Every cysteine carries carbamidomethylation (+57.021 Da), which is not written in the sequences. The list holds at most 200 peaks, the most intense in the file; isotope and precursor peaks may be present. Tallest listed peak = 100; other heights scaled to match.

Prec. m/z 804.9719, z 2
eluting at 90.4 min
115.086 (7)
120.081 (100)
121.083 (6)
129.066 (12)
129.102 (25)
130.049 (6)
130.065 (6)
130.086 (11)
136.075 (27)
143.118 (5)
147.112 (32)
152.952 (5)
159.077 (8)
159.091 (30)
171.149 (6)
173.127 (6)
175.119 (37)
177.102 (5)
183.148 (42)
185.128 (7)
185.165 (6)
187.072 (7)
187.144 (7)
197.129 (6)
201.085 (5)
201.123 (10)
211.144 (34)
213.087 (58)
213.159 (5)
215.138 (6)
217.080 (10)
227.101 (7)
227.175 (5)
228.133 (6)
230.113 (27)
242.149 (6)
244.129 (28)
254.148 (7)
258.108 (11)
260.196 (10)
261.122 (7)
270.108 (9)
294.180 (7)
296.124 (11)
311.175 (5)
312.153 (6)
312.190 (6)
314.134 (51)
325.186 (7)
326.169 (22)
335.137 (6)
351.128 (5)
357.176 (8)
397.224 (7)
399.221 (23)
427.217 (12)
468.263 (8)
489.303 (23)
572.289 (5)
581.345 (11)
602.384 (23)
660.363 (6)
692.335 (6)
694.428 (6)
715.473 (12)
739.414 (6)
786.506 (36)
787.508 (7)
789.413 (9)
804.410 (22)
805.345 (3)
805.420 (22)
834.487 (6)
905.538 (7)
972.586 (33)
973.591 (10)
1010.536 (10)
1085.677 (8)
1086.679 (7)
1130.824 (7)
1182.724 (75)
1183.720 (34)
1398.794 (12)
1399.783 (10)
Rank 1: LPDTPLWALLGTALK (confidence 99%)
Chemical formula: C77H125N17O20
Bond coverage: 11 of 14
Source protein: Peroxisomal biogenesis factor 11 (PHATR_44128, B5Y5F5)
Location: 183-197
Species: Phaeodactylum tricornutum
Residues the ladder does not order: L1-P2, G11-A13
Assignments: y_1 147.112, y_2 260.196, y_5 489.303, y_6 602.384, y_7 715.473, y_8 786.506, y_9 972.586, y_10 1085.677, y_11 1182.724, y_13 1398.794, b_2 211.144, b_3 326.169, b_4 427.217, y_1-18 129.102, y_1-17 130.086, y_14-18(2+) 739.414, a_2 183.148, a_4 399.221, internal-GTA 230.113, internal-TPL-18 294.180, internal-PDT-18 296.124, internal-TPL 312.190, internal-PDT 314.134, internal-PLW 397.224, internal-PLWA 468.263, internal-PLWAL 581.345, internal-PLWALL 694.428, imm W 159.091, y_8 iso1 787.508, y_9 iso1 973.591, y_10 iso1 1086.679, y_11 iso1 1183.720

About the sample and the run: The specimen is from Phaeodactylum tricornutum. Sample conditions: material: cells. Protein cleavage by trypsin. Tandem mass spectra were obtained on Q Exactive Plus.